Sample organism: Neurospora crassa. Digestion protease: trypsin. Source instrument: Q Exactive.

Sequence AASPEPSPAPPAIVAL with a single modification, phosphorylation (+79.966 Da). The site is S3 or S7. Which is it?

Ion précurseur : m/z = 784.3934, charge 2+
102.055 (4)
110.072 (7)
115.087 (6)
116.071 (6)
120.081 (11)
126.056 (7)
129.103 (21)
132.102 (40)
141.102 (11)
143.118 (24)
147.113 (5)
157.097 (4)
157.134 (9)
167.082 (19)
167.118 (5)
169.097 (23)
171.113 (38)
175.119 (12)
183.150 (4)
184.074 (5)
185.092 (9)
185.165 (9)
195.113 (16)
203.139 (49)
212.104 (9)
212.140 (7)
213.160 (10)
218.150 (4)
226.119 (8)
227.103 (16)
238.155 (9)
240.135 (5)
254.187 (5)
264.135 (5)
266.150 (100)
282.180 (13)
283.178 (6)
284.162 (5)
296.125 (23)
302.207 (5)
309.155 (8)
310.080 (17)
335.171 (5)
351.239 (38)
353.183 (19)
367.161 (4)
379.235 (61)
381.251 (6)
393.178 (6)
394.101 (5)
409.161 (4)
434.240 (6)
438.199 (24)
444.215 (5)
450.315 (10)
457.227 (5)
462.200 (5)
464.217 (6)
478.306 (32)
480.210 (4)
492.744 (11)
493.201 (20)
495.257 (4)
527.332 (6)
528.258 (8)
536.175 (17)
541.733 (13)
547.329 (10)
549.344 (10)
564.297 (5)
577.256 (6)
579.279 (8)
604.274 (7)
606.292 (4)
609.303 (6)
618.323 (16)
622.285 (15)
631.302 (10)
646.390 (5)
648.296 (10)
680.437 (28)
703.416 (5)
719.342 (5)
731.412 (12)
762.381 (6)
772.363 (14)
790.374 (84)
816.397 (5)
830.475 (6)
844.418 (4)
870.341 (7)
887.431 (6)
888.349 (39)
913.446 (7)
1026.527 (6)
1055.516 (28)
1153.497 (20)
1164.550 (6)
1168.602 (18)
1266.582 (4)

It is on S3, making the peptide AAS[Phospho]PEPSPAPPAIVAL. b3 at 310.080 and b5 at 536.175 will fit S3 but will not fit S7.

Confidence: near certain, 99%
Marked peaks: imm. E 102.06 | a2 115.09 | y1 132.10 | y2 203.14 | b3-98 212.10 | internal PAP 266.15 | internal PAI 282.18 | y3 302.21 | b4-98 309.16 | b3 310.08 | internal PSPA 353.18 | internal PPAI 379.24 | internal PAIV 381.25 | internal S[Phospho]PE 394.10 | internal PAPPA 434.24 | b5-98 438.20 | internal PPAIV 478.31 | b5 536.18 | internal PPAIVA 549.34 | internal PEPSPA 579.28 | b7-98 622.29 | y7 680.44 | b8-98 719.34 | b9-98 790.37 | b9-18 870.34 | b10-98 887.43 | b9 888.35 | b12-98 1055.52 | b12 1153.50 | b13-98 1168.60 | b13 1266.58